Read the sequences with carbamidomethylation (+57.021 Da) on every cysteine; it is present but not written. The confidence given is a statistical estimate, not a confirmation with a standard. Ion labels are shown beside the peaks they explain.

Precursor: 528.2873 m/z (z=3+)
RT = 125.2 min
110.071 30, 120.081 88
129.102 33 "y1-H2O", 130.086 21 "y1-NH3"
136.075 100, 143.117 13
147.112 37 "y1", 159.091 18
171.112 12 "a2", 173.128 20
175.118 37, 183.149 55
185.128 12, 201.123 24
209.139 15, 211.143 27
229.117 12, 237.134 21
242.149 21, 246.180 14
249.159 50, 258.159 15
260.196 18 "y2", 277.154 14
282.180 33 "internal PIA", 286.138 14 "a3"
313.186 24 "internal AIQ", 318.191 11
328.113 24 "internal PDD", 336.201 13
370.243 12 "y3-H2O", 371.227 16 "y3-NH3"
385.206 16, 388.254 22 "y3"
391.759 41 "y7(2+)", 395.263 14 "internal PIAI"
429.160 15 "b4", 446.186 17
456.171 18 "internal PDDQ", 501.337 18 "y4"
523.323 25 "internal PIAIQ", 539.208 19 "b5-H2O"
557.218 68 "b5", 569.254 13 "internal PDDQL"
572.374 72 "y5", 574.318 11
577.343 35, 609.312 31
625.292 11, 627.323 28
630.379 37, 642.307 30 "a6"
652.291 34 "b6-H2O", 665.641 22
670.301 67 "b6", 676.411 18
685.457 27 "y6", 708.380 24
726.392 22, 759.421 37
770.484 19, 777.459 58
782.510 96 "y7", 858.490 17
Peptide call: TPDDQLMPIAIQLK 99%
Elemental formula: C70H119N17O22S; Precursor mass error: -2.2 ppm; Bonds covered: 10 of 13; From protein: Arachidonate 12-lipoxygenase, 12R-type-like (LOC115592157, A0A671WZH0); Protein's organism: Sparus aurata; Neutral mass: 1581.840 Da; Stretches of unproven order: T1-D4
Apparently also in the isolation window: HVVFGSVVEGLDVVK, charge 3, m/z 528.63; its peaks: 237.13 b2, 246.18 y2, 336.20 b3, 627.32 b6, 630.38 y6, 726.39 b7, 759.42 y7, 858.49 y8

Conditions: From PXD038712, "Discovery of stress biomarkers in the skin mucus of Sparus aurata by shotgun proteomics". Sample source (organism): Sparus aurata. Sample conditions: material: skin mucus; treatment: hypoxia. Digested with trypsin. Instrument for these spectra: Q Exactive.